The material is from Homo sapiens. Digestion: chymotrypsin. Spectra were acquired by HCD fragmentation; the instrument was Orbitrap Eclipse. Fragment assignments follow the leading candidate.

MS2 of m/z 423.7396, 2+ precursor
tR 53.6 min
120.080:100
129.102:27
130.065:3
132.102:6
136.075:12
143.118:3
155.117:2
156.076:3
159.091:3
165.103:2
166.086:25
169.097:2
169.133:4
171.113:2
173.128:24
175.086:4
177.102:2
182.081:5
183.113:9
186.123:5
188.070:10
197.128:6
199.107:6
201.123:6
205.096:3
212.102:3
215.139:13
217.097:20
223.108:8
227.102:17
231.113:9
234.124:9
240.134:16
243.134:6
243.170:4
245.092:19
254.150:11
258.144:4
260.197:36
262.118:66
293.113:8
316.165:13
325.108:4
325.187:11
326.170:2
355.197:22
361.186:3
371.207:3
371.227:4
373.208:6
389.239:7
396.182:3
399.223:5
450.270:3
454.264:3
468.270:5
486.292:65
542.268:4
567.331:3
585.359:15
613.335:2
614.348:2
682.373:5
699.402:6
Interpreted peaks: y1 +L 132.102; y2 +K 260.197; y3 +E 389.239; y4 +P 486.292; y5 +V 585.359; y6 +N 699.402; b2 +FN 262.118; b3 +V 361.186; y2-NH3 243.170; y3-H2O 371.227; y6-NH3 682.373; b2-NH3 245.092; a2 234.124; int VP-CO 169.133; int VP 197.128; int PE-CO 199.107; int PE 227.102; int EK-H2O 240.134; int EK 258.144; int VPE 326.170; int PEK 355.197; int VPEK 454.264; imm. F 120.080
Match: FNVPEKL - 99%
Modifications: none | Precursor error: -0.1 ppm | Explained intensity: 59% | Backbone bonds with an ion: 6 of 6 | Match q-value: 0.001 | Source protein: Microtubule-associated protein 1A (MAP1A, P78559) | Species: Homo sapiens | Order taken from the database: none